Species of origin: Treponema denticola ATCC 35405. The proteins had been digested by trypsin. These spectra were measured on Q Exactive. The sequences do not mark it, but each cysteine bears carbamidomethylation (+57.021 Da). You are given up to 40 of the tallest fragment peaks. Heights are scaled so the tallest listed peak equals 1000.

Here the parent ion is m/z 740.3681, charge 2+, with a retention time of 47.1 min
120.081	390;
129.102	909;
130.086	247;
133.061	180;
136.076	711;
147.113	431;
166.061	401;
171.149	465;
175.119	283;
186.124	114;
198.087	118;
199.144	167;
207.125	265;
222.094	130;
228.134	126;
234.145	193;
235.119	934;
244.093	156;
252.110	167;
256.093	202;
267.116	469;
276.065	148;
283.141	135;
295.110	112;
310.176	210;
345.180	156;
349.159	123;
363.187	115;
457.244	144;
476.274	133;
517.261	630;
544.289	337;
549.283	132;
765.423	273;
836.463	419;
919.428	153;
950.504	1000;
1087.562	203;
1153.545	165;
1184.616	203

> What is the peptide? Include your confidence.
VVQSFANEELESK [0.95]

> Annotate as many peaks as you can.
120.081: immonium F
129.102: y1-H2O
130.086: y1-NH3
147.113: y1
171.149: a2
199.144: b2
234.145: y2
310.176: b3-NH3
345.180: y3-H2O
363.187: y3
476.274: y4
919.428: y8
1153.545: y10